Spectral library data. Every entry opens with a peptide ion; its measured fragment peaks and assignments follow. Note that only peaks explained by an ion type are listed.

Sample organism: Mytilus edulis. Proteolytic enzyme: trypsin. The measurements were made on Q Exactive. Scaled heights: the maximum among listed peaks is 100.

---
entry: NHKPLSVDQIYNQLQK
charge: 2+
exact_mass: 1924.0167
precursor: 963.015
mass: [1545.828, 252.108, 235.083, 363.177, 793.414, 380.202, 1335.665, 630.355, 147.112, 266.161, 1132.613, 258.144, 388.254, 224.115, 257.158, 201.123, 136.075]
y: [100.0, 90.2, 53.8, 30.2, 28.1, 25.2, 13.1, 10.8, 8.1, 7.9, 7.8, 6.5, 6.4, 6.1, 5.1, 4.4, 3.9]
label: ["y_13", "b_2", "b_2-NH3", "b_3-NH3", "y_6", "b_3", "y_11", "y_5", "y_1", "HK internal", "b_10", "y_2-NH3", "y_3", "a_2", "y_2-H2O", "LS internal", "imm Y"]
Match confidence: 99%

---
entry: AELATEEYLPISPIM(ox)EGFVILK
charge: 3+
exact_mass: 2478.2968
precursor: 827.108
mass: [183.149, 1162.651, 952.517, 201.086, 1098.656, 581.828, 1249.681, 298.175, 211.143, 1459.798, 260.195, 314.170, 280.164, 888.513, 907.408, 173.091, 805.468, 676.433, 1020.472, 201.123, 625.347, 358.177, 691.309, 373.280, 173.128, 1002.474, 730.410]
y: [100.0, 83.6, 83.1, 80.5, 73.8, 70.1, 67.9, 63.0, 62.2, 59.7, 54.2, 52.2, 50.4, 49.1, 47.7, 45.8, 44.5, 37.9, 36.4, 26.6, 25.5, 21.6, 21.1, 20.1, 19.3, 18.8, 18.3]
label: ["LP-CO internal", "y_10", "y_8", "b_2", "y_10-CH4SO", "y_10++", "y_11", "PIS internal", "LP internal", "y_13", "y_2", "b_3", "PIS-H2O internal", "y_8-CH4SO", "b_8", "a_2", "y_7", "y_6", "b_9", "IS internal", "y_11++", "PIM(ox) internal", "PIM(ox)EGF internal", "y_3", "IS-CO internal", "b_9-H2O", "y_13++"]
Match confidence: 99%

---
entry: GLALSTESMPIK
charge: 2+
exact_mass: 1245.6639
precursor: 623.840
mass: [86.097, 171.113, 892.443, 143.118, 357.249, 242.150, 805.409, 1005.531, 147.113, 157.133, 1076.566, 129.102, 575.319, 183.149, 488.289, 211.145, 185.128, 173.128, 130.086, 201.123]
y: [100.0, 84.3, 74.9, 73.2, 72.5, 68.1, 24.4, 24.2, 22.1, 20.5, 18.2, 16.6, 11.8, 11.5, 11.4, 9.5, 9.3, 8.4, 7.5, 7.1]
label: ["imm L/I", "b_2", "y_8", "a_2", "y_3", "b_3", "y_7", "y_9", "y_1", "LA-CO internal", "y_10", "y_1-H2O", "y_5", "PI-CO internal", "y_4", "PI internal", "LA internal", "LS-CO internal", "y_1-NH3", "LS internal"]
Match confidence: 99%

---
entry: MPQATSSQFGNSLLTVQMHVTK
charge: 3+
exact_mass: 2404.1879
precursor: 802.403
mass: [943.501, 1056.585, 743.385, 831.360, 842.451, 484.287, 615.325, 297.154, 173.128, 1169.665, 726.358, 226.118, 978.434, 428.194, 1218.515, 357.156, 1256.692, 347.227, 259.103, 1427.760, 529.242, 703.312, 201.122, 1035.453]
y: [100.0, 93.9, 48.4, 40.1, 38.2, 34.7, 32.3, 26.9, 22.6, 21.2, 21.1, 21.1, 20.2, 20.1, 19.0, 18.8, 16.0, 14.3, 13.7, 13.5, 13.3, 12.9, 12.4, 12.4]
label: ["y_8", "y_9", "y_6", "b_8", "y_7", "y_4", "y_5", "PQA internal", "SL-CO internal", "y_10", "y_6-NH3", "PQ internal", "b_9", "b_4", "b_12-H2O", "b_3", "y_11", "y_3", "GNS internal", "y_13", "b_5", "b_7", "SL internal", "b_10"]
Match confidence: 95%

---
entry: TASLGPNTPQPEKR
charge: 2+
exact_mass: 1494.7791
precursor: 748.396
mass: [754.417, 1123.584, 1066.567, 562.293, 529.307, 242.112, 260.124, 268.164, 533.786, 855.465, 173.091, 313.149, 175.118, 145.096, 618.832, 662.351]
y: [100.0, 70.0, 51.3, 42.4, 29.9, 29.3, 12.9, 12.2, 12.0, 11.3, 11.0, 10.5, 10.3, 9.8, 9.6, 8.7]
label: ["y_6", "y_10", "y_9", "y_10++", "y_4", "b_3-H2O", "b_3", "LGP internal", "y_9++", "y_7", "b_2", "PNT internal", "y_1", "a_2", "y_11++", "y_12++"]
Match confidence: 99%